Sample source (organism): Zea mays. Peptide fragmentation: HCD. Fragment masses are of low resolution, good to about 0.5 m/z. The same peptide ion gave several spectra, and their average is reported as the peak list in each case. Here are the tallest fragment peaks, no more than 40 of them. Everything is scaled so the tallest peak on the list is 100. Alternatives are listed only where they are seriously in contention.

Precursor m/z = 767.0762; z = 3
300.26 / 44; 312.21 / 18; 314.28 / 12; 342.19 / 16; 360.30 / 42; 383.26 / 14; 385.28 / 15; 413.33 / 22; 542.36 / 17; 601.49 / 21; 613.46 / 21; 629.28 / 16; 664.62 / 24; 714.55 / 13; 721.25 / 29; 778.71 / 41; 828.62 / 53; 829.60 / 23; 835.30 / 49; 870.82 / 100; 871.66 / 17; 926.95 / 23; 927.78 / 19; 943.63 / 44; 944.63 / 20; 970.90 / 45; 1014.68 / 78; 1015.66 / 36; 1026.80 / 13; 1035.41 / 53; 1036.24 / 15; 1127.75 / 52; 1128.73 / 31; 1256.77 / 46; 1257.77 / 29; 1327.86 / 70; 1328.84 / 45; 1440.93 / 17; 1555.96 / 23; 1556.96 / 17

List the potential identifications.
1. TEESIALDIAELADNLQLGRK (confidence 99%)

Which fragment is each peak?
y3 +GRK at 360.30 | y5 +QL at 601.49 | y6 +L at 714.55 | y7 +N at 828.62 | y8 +D at 943.63 | y9 +A at 1014.68 | y10 +L at 1127.75 | y11 +E at 1256.77 | y11^2 at 629.28 | y12 +A at 1327.86 | y12^2 at 664.62 | y13 +I at 1440.93 | y13^2 at 721.25 | y14 +D at 1555.96 | y14^2 at 778.71 | y15^2 +L at 835.30 | y16^2 +A at 870.82 | y17^2 +I at 926.95 | y19^2 +ES at 1035.41 | b3-H2O at 342.19 | b5-H2O at 542.36 | b6-H2O at 613.46 | y18^2 or b18^2 at 970.90 | y7 iso1 at 829.60 | y9 iso1 at 1015.66 | y10 iso1 at 1128.73 | y11 iso1 at 1257.77 | y12 iso1 at 1328.84 | y14 iso1 at 1556.96